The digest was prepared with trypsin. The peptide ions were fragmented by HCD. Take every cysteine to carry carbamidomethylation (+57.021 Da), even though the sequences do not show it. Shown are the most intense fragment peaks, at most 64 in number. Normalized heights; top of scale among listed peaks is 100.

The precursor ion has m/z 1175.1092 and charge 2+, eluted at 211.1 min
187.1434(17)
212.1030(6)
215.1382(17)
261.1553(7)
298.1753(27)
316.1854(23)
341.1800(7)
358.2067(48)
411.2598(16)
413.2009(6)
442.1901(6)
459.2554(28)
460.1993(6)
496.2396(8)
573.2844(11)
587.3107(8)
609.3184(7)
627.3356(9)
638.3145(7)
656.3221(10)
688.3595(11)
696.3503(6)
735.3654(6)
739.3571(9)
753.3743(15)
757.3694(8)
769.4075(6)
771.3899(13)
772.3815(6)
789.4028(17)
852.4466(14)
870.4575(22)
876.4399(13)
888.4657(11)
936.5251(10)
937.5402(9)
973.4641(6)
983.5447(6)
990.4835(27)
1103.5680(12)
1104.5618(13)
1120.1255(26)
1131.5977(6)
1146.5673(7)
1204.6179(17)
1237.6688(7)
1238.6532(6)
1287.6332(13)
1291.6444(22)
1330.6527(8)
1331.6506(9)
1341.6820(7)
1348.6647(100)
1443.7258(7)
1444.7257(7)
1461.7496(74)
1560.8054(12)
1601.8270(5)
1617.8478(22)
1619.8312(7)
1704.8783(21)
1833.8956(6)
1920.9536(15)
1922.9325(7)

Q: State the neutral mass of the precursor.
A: The neutral mass is 2348.204 Da, from (m/z − 1.00728) × 2.

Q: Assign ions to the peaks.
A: y2 +NK = 261.16; y3 +P = 358.21; y4 +T = 459.26; y5 +Q = 587.31; y6 +T = 688.36; y8 +ST = 876.44; y9 +N = 990.48; y10 +L = 1103.57; y11 +T = 1204.62; y12 +S = 1291.64; y13 +G = 1348.66; y14 +I = 1461.75; y16 +GV = 1617.85; y17 +S = 1704.88; y18 +E = 1833.90; y19 +S = 1920.95; b2 +TI = 215.14; b3 +T = 316.19; b8 = 789.40; b9 +V = 888.47; b16 = 1560.81; y3-17 = 341.18; y7-17 = 772.38; y9-17 = 973.46; y13-18 = 1330.65; y13-17 = 1331.65; y14-18 = 1443.73; y14-17 = 1444.73; b3-18 = 298.18; b4-18 = 411.26; b6-18 = 627.34; b8-18 = 771.39; b9-18 = 870.46; b10-18 = 983.54; a2 = 187.14; internal PN = 212.10; y10+i = 1104.56

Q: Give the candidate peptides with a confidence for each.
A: TITISESGVIGSTLNSTTQTPNK (confidence 99%)

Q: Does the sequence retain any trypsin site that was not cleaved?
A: No missed sites.

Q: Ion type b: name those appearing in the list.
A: b2, b3, b8, b9 and b16.

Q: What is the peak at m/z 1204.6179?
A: The peak at m/z 1204.6179 is y11: the last 11 residues (TLNSTTQTPNK), charge 1+.